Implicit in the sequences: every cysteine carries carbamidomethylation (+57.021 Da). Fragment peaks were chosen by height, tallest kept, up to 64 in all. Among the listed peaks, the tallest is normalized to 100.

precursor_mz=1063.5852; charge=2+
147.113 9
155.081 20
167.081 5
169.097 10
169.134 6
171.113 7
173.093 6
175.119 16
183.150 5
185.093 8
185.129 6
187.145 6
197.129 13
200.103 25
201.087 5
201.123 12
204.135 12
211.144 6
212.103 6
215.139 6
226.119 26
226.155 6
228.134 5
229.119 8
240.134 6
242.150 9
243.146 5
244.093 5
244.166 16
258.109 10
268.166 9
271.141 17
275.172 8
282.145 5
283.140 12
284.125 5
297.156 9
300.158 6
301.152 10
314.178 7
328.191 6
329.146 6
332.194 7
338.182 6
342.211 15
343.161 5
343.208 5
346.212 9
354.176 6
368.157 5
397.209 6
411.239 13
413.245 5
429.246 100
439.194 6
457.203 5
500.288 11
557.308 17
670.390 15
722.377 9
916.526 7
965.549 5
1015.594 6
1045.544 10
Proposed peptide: GAAAADLEEALVVFVLGAPGAGK
Match probability: 99%
Mods: none; Formula: C96H156N24O30; Calculated monoisotopic mass: 2125.1419 Da; Mass error: +6.5 ppm; Explained intensity: 52%; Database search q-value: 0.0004; Observed mass: 2125.156 Da
Explained peaks:
y1: 147.113
y2: 204.135
y3: 275.172
y4: 332.194
y5: 429.246
y6: 500.288
y7: 557.308
y8: 670.390
y10: 916.526
y11: 1015.594
b3: 200.103
b4: 271.141
b6: 457.203
b6-H2O: 439.194
a4: 243.146
internal-GAP: 226.119
internal-LGA: 242.150
internal-AAD: 258.109
internal-GAPG: 283.140
internal-APGA: 297.156
internal-ADL: 300.158
internal-AAAD: 329.146
internal-VVF: 346.212

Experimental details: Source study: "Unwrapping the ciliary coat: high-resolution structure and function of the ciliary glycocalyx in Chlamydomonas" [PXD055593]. Source organism: Chlamydomonas reinhardtii. The sample: strain: M32; genotype: wild type; material: isolated cilia. The proteins underwent trypsin digestion. Precursors were fragmented using HCD; instrument: Q Exactive HF.